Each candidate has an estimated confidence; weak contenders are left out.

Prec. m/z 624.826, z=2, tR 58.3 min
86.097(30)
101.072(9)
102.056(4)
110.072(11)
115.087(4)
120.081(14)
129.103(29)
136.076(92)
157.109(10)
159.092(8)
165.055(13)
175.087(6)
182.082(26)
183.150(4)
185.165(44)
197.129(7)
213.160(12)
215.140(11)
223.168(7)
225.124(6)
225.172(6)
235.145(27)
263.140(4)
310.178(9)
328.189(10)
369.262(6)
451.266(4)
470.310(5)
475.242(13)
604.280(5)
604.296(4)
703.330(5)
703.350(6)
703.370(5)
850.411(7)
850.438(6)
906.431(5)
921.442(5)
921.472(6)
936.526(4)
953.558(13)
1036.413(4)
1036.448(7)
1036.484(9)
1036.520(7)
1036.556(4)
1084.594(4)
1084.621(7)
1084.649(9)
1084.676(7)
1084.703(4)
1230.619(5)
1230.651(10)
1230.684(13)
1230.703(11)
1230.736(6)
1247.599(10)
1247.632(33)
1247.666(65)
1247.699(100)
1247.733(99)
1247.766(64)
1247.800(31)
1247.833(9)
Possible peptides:
- LVDAFVEHRY (prob. 99%)
Elemental formula: C58H85N15O16
Taxon: Homo sapiens
Order not shown by the fragments: L1-V2, H8-R9
Marked peaks: 182.08: y1, 475.24: y3, 604.28: y4, 703.35: y5, 850.41: y6, 921.47: y7, 1036.48: y8, 213.16: b2, 328.19: b3, 310.18: b3-H2O, 185.17: a2, 86.10: imm. L/I, 102.06: imm. E, 110.07: imm. H, 120.08: imm. F, 136.08: imm. Y

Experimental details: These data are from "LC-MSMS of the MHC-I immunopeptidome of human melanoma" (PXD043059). Taxon: Homo sapiens. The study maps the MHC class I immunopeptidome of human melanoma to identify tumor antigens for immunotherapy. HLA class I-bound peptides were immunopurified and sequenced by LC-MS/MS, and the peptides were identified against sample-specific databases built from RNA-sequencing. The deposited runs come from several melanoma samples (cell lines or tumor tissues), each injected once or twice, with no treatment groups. Recorded for this sample: extract: MHC class I immunoprecipitated peptides. Undigested sample; no protease applied. Recorded on orbitrap.